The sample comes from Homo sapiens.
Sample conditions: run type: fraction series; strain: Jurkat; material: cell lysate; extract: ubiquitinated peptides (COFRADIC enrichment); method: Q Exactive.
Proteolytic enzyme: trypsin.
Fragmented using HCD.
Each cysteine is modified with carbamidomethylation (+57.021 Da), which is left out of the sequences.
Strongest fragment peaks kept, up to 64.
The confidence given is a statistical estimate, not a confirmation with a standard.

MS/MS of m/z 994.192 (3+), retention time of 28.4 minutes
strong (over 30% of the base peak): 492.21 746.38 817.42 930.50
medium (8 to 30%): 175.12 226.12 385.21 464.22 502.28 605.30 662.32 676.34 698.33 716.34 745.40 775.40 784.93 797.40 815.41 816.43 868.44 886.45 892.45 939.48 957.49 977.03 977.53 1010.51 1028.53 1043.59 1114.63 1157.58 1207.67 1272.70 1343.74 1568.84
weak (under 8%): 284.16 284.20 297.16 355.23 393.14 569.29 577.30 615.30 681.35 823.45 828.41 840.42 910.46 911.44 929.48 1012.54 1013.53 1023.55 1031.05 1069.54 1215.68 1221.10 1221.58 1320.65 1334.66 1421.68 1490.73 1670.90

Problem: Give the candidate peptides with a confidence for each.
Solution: TVESGLEVAAAPSVTPQAGTALLAPFPTQ[Deamidated]R [high]

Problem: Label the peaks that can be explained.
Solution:
175.12 y1
746.38 y6
817.42 y7
930.50 y8
1043.59 y9
1114.63 y10
1215.68 y11
1272.70 y12
1343.74 y13
1568.84 y15
784.93 y15^2
977.03 y19^2
1012.54 y20^2
716.34 b7
815.41 b8
886.45 b9
957.49 b10
1028.53 b11
569.29 b6-H2O
698.33 b7-H2O
797.40 b8-H2O
868.44 b9-H2O
939.48 b10-H2O
1010.51 b11-H2O
226.12 internal PQ
284.16 internal PSV
297.16 internal PQA
385.21 internal PSVT
977.53 y19^2 isotope

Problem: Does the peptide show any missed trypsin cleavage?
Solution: Missed sites: 0.

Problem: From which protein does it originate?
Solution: Host cell factor 1 (HCFC1, P51610), residues 1386 to 1415.

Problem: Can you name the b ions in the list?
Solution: b7, b8, b9, b10 and b11.